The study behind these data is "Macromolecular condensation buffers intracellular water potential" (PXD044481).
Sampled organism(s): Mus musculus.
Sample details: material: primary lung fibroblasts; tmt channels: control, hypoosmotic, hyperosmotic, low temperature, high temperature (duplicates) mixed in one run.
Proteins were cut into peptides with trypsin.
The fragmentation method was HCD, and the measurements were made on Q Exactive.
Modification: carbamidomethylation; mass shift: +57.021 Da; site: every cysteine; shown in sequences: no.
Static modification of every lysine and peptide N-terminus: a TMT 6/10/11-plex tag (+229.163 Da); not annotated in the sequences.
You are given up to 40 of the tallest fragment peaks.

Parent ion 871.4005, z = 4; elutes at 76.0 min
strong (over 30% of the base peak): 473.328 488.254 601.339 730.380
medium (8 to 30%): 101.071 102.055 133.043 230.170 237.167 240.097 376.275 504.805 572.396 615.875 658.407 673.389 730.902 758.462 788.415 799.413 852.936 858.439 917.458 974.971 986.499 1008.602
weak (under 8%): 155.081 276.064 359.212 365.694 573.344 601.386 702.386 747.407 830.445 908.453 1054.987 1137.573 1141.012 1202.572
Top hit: EELEQQTDGDCDEEDDDKDGEVPK, probability 99%
Formula: C133[13C]12H227N32[15N]3O61S
Matched intensity: 85%
Backbone bonds with an ion: 19 of 23
Source protein: Translocation protein SEC62 (Sec62, Q8BU14)
Position in protein: 369-392
Observed mass: 3481.573 Da
Stretches of unproven order: T7-D8, G9-D10, K18-D19, G20-E21
Fragment matches:
101.071,imm. Q
102.055,imm. E
133.043,imm. C(cam)
230.170,intact tag
237.167,y2++
276.064,DC internal
359.212,b1
376.275,y1
473.328,y2
488.254,b2
572.396,y3
573.344,a3
601.339,b3
615.875,y7++
673.389,y8++
702.386,a4
730.380,b4
730.902,y9++
758.462,y5
788.415,y10++
830.445,a5
852.936,y11++
858.439,b5
908.453,y12-H2O++
917.458,y12++
974.971,y13++
986.499,b6
1054.987,y14++
1141.012,y16++
1202.572,b8